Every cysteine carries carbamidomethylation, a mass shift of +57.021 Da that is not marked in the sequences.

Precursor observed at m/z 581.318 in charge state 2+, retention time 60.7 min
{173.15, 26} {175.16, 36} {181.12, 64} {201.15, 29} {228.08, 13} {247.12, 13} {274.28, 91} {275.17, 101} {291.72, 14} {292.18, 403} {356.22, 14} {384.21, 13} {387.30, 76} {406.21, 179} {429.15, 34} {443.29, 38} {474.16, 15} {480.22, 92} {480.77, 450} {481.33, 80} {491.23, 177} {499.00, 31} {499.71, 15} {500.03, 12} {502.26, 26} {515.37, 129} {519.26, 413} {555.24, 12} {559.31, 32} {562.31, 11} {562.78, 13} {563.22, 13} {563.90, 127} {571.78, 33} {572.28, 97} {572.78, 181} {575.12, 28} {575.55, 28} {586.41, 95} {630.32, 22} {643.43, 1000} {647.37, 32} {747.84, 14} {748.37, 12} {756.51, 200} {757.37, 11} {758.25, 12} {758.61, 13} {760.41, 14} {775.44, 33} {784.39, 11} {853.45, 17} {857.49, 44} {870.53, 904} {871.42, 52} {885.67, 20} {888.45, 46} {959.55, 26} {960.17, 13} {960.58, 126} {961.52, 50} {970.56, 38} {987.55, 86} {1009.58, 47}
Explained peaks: y1 +R 175.16; y2 +V 274.28; y3 +L 387.30; y4 +Q 515.37; y5 +A 586.41; y6 +G 643.43; y7 +I 756.51; y8 +N 870.53; b2 +YQ 292.18; b3 +N 406.21; b4 +I 519.26; b6 +GA 647.37; b7 +Q 775.44; b8 +L 888.45; b9 +V 987.55; b2-NH3 275.17; b4-NH3 502.26; b5-NH3 559.31; b6-NH3 630.32; b9-NH3 970.56; a4 491.23; a9 959.55; precursor-H2O++ 572.28
Ranked matches:
1. YQNIGAQLVR: 99%
Calculated monoisotopic mass: 1160.6302 Da
Explained intensity: 70%
Bond coverage: 8 of 9
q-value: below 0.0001
From protein: Uncharacterized protein (AB1Y20_020733, A0AB34JW33)
Residues: 88-97
Protein's organism: Prymnesium parvum
Measured neutral mass: 1160.621 Da
Order taken from the database: Y1-Q2

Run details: Source organism: Prymnesium parvum. Enzyme used for proteolysis: trypsin. The mass spectrometer used was Orbitrap Fusion, with CID as the fragmentation method. Fragment m/z values are accurate only to about 0.5.